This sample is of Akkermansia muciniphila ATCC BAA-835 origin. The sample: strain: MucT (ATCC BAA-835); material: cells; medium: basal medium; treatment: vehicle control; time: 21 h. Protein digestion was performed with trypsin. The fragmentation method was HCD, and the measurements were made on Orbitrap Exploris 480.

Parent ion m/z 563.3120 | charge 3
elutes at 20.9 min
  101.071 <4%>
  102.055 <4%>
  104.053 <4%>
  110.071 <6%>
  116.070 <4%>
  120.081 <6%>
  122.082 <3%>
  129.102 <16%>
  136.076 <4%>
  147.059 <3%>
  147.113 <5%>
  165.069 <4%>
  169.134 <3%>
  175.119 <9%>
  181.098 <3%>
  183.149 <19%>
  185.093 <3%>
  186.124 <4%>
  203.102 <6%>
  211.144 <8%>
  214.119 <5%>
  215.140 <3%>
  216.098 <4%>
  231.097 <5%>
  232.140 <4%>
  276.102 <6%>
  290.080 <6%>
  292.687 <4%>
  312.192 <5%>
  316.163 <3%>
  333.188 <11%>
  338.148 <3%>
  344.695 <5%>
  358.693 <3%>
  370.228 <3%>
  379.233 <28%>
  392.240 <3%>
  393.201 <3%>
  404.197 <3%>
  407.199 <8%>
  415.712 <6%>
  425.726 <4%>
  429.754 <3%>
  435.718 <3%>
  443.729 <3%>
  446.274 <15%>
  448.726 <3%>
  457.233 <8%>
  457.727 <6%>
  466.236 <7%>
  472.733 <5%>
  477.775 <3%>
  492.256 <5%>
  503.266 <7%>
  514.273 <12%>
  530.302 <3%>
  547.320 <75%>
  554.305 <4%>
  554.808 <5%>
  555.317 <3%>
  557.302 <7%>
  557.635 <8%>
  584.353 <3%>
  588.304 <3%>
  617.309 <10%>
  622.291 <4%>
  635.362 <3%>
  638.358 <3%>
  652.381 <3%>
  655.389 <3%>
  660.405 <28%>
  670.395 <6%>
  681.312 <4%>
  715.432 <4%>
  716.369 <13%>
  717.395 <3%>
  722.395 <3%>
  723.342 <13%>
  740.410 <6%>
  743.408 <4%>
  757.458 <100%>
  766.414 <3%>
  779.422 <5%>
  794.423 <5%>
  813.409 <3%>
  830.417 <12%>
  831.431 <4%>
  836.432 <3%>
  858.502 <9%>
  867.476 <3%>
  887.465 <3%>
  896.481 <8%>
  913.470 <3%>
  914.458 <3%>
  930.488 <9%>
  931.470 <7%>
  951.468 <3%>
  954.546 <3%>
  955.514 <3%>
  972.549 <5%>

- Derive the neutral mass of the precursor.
  1686.914 Da; that is (m/z − 1.00728) times 3.

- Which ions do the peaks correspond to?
  m/z 101.07: immonium Q
m/z 104.05: immonium M
m/z 175.12: y1
m/z 183.15: PI-CO internal
m/z 186.12: VN-CO internal
m/z 211.14: PI internal
m/z 214.12: VN internal
m/z 215.14: IT internal
m/z 216.10: NT internal
m/z 232.14: y2
m/z 276.10: b2
m/z 312.19: TPI internal
m/z 316.16: y3-NH3
m/z 333.19: y3
m/z 358.69: b6 2+
m/z 370.23: y7-H2O 2+
m/z 379.23: y7 2+
m/z 404.20: b3
m/z 407.20: b7-NH3 2+
m/z 415.71: b7 2+
m/z 429.75: y8 2+
m/z 446.27: y4
m/z 457.23: b8-H2O 2+
m/z 457.73: b8-NH3 2+
m/z 466.24: b8 2+
m/z 477.78: y9-H2O 2+
m/z 503.27: b4
m/z 530.30: y5-NH3
m/z 547.32: y5
m/z 557.30: parent-H2O 3+
m/z 557.64: parent-NH3 3+
m/z 617.31: b5
m/z 652.38: b6-CH4SO
m/z 660.41: y6
m/z 716.37: b6
m/z 757.46: y7
m/z 830.42: b7
m/z 858.50: y8
m/z 913.47: b8-H2O
m/z 931.47: b8
m/z 954.55: y9-H2O
m/z 955.51: y9-NH3
m/z 972.55: y9

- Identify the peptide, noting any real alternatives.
  M(+15.99)QKVNVNTPITITGR
Confidence in the match: near certain

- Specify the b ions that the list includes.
  b2, b3, b4, b5, b6, b7 and b8.